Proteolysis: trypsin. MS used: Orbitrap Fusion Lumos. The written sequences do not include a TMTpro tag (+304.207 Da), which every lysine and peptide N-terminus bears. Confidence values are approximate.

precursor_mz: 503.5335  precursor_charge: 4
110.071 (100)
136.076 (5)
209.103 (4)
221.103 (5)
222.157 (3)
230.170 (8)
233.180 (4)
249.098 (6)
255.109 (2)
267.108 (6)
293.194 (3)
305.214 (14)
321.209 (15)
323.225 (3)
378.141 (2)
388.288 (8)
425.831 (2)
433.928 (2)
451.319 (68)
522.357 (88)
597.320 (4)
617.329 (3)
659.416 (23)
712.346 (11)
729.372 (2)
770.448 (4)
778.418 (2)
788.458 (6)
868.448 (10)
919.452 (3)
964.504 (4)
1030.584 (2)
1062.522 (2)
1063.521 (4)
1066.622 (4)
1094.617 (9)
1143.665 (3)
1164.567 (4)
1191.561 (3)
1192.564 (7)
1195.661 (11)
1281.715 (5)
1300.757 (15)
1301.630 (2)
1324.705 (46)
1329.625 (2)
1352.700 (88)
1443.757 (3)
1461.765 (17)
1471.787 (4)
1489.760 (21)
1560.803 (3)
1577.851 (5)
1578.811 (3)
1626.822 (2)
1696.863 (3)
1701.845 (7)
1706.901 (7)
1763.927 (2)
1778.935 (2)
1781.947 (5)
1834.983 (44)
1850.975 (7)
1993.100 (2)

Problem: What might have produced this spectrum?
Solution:
1. EYDRLLEEHAK: very high, 99%

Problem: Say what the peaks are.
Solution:
110.07	immonium H
1352.70	b8
522.36	y2
451.32	y1
1324.71	a8
659.42	y3
1489.76	b9
1461.77	a9
305.21	whole tag
712.35	b3
868.45	b4
1094.62	b6
249.10	EH-H2O internal
788.46	y4
267.11	EH internal
136.08	immonium Y
1577.85	y10
209.10	HA internal
770.45	y4-H2O
597.32	b2
1066.62	a6
964.50	b5-NH3
1560.80	b10
1143.67	y7
1030.58	y6
433.93	y8^3+

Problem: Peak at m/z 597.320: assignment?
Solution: The peak at m/z 597.320 comes from b2, that is, the first 2 residues (EY), charge 1+.